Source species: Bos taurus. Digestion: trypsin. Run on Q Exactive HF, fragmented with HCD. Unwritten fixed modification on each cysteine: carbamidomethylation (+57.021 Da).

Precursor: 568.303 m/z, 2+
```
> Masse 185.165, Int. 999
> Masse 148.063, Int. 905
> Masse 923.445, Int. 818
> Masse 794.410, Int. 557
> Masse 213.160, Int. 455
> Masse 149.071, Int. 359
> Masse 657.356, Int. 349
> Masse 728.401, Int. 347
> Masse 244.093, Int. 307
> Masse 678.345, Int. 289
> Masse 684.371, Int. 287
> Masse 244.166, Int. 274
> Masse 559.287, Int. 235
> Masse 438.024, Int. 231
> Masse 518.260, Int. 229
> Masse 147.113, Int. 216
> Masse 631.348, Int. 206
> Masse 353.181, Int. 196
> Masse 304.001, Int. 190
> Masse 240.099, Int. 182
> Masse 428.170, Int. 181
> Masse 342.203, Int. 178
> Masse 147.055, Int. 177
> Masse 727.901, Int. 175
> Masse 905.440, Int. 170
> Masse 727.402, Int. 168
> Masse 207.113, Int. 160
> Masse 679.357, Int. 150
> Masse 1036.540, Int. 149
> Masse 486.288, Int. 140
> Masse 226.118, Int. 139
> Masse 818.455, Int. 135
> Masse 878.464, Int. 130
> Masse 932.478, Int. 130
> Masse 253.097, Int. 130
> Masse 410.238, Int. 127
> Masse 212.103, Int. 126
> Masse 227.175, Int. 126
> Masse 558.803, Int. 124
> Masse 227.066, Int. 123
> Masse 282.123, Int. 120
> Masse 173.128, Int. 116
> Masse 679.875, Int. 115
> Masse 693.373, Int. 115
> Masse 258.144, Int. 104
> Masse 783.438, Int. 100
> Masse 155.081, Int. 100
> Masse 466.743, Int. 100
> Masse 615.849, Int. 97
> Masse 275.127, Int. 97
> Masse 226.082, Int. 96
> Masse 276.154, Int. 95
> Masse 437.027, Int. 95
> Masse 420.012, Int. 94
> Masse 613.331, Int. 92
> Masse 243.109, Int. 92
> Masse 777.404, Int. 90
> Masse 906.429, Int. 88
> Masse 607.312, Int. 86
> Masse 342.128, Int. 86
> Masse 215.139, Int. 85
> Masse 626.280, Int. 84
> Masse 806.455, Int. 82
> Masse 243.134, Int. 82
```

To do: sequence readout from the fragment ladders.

Precursor at m/z 568.303 and 2+, hence neutral mass 1134.591 Da.

y series | from C-terminus | start H2O + H+ (19.018):
y1 147.113: +128.095 = K
y2 276.154: +129.041 = E
y4 518.260: +242.106 = possibly N + Q (order not shown)
y5 631.348: +113.088 = L/I
y6 794.410: +163.062 = Y
y7 923.445: +129.035 = E
y8 1036.540: +113.095 = L/I
Going from the last y ion to the whole peptide (MH+): 99.06 = V

b ladder, starting at 1.007 for a proton, read from the N-terminus:
b2 213.160: +212.153 = possibly L/I + V (order not shown)
b3 342.203: +129.043 = E

Combined: VLEYL{242.106}EK. These steps give only the mass of each gap. I and L are not distinguished.

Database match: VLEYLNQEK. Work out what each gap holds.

- NQ: calculated 242.102, observed 242.106
Its calculated mass is 1134.592 Da, and the precursor gives 1134.591.

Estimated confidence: confident, 99%
Peak identities: y1 147.113; a2 185.165; b2 213.160; y2-H2O 258.144; y2 276.154; b3 342.203; y4 518.260; precursor-H2O 2+ 559.287; y5-H2O 613.331; y5 631.348; y6 794.410; y7-H2O 905.440; y7-NH3 906.429; y7 923.445; y8 1036.540